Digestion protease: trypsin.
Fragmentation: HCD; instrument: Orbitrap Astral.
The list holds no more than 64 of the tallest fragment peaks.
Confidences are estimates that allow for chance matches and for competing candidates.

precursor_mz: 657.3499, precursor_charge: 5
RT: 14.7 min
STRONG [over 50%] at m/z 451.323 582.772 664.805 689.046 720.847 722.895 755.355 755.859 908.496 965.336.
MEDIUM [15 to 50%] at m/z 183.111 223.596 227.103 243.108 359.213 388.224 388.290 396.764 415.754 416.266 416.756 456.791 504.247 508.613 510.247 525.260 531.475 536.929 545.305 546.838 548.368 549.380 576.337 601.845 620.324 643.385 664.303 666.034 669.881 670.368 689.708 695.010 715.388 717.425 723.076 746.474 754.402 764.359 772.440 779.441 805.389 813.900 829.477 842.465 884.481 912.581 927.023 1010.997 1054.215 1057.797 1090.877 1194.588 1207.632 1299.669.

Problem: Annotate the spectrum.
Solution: 359.213 [y(3)++], 415.754 [y(4)++], 451.323 [y(1)+], 510.247 [int. C[Carbamidomethyl]VLH], 525.260 [b(6)++], 545.305 [y(6)++], 582.772 [b(7)++], 601.845 [y(7)++], 664.303 [b(8)++], 717.425 [y(3)+], 720.847 [b(9)++], 722.895 [y(9)++], 755.355 [b(10)-H2O++], 755.859 [b(10)-NH3++], 764.359 [b(10)++], 779.441 [y(10)++], 805.389 [b(11)-NH3++], 813.900 [b(11)++]

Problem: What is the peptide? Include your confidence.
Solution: [TMTpro]-RMPC[Carbamidomethyl]AEDYLSVVLNQLC[Carbamidomethyl]VLHEK[TMTpro] [confident, 99%]

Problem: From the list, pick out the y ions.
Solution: y1, y3, y4, y6, y7, y9 and y10.

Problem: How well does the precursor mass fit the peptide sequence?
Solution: Theory gives m/z 657.3517; the error is then -2.7 ppm.

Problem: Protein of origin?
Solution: Albumin (ALB, P02768), residues 469 to 490.

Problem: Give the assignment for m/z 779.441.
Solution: The ion y(10)++ gives the peak at m/z 779.441; it corresponds to the last 10 residues (LNQLCVLHEK), charge 2+.